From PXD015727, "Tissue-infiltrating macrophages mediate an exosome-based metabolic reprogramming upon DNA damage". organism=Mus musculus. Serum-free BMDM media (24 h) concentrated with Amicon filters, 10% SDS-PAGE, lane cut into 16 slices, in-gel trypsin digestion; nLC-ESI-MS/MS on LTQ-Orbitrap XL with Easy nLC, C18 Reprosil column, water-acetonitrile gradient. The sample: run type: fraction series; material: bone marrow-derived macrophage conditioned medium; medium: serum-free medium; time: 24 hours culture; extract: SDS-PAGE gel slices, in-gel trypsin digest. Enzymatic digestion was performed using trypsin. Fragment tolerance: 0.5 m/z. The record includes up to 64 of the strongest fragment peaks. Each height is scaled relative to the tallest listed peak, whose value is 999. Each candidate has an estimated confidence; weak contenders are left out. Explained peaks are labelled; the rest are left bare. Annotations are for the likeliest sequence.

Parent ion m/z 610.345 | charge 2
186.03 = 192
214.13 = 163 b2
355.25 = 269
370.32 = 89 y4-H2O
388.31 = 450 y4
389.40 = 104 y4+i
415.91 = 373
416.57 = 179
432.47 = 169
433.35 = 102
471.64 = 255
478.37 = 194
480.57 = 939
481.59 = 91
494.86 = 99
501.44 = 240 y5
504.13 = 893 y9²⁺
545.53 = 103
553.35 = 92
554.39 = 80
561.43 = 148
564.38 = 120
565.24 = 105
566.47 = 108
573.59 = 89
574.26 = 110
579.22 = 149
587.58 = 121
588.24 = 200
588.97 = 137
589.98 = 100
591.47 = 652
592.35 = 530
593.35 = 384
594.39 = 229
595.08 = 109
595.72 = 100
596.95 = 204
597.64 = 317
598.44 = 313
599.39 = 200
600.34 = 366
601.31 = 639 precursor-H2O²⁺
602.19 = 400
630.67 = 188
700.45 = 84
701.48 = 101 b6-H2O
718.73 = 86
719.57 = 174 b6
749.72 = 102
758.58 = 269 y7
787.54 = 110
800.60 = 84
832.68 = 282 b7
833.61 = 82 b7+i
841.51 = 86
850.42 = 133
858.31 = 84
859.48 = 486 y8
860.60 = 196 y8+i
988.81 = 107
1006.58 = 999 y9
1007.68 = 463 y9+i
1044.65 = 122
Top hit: (+57.02)-GVFTKELPSGK
Reliability: 75%
Competing matches: other (confidence 25%)
Precursor neutral mass: 1218.675 Da